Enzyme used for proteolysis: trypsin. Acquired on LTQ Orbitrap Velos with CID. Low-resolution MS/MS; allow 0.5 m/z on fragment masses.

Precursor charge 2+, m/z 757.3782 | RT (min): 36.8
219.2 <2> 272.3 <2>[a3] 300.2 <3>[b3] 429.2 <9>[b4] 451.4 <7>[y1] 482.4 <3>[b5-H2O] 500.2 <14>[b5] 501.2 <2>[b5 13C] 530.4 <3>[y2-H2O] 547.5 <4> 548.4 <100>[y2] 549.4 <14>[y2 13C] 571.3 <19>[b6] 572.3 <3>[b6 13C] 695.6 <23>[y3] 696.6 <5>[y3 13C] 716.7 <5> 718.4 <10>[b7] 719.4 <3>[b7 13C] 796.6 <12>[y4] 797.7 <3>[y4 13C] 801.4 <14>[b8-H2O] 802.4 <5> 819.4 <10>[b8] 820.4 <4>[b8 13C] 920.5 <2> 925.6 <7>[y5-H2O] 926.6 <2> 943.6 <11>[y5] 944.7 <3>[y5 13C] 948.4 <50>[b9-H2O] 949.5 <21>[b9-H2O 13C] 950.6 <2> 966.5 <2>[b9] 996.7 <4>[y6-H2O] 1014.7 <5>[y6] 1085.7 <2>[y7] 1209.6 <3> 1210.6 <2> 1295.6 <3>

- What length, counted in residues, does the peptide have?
  Length: 11 residues.

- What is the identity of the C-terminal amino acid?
  K, that is, lysine.

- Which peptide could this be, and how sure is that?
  {"[Acetyl]-ADAEAAM[Oxidation]TFPK[iTRAQ8plex]": "99%"}

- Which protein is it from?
  H/ACA ribonucleoprotein complex subunit DKC1 (Dkc1, P40615, Rattus norvegicus), residues 2 to 12.

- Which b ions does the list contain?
  b3, b4, b5, b6, b7, b8 and b9.

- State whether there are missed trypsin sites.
  None.